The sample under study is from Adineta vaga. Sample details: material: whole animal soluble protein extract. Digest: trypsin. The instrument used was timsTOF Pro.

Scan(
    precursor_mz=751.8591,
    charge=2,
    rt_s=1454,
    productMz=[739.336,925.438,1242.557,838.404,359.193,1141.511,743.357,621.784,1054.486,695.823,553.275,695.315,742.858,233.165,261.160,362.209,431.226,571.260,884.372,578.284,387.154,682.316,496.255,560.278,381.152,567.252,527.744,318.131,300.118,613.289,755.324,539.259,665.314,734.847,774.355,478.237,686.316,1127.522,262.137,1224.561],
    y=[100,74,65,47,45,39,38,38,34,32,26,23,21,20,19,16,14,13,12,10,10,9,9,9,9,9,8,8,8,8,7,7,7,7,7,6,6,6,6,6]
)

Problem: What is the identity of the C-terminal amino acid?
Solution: Lysine, K.

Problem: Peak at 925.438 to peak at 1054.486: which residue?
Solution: The peaks are 129.048 apart, matching glutamate (E) with residue mass 129.043.

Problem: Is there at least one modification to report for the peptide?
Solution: No reportable modification.

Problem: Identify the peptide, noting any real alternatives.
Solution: LFTSESVGEGHPDK [99%]

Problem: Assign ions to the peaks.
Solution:
739.336 → y(7)
925.438 → y(9)
1242.557 → y(12)
838.404 → y(8)
359.193 → y(3)
1141.511 → y(11)
743.357 → p-NH3++
621.784 → y(12)++
1054.486 → y(10)
695.823 → y(13)++ 13C
553.275 → y(5)
695.315 → y(13)++
742.858 → p-H2O++
233.165 → a(2)
261.160 → b(2)
362.209 → b(3)
431.226 → b(4)-H2O
571.260 → y(11)++
578.284 → b(5)
682.316 → y(6)
496.255 → y(4)
560.278 → b(5)-H2O
381.152 → int. GEGH
527.744 → y(10)++
318.131 → int. TSE
300.118 → int. TSE-H2O
665.314 → b(6)
478.237 → y(4)-H2O
686.316 → y(13)-H2O++
262.137 → y(2)
1224.561 → y(12)-H2O

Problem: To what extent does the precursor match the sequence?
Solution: The error is -0.8 ppm, given a calculated m/z of 751.8597.

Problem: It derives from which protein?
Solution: S-adenosylmethionine synthase (EDS130_LOCUS19416, A0A814N8Q6, Adineta ricciae), residues 61 to 74 (not unique: other genes encoding it, 14).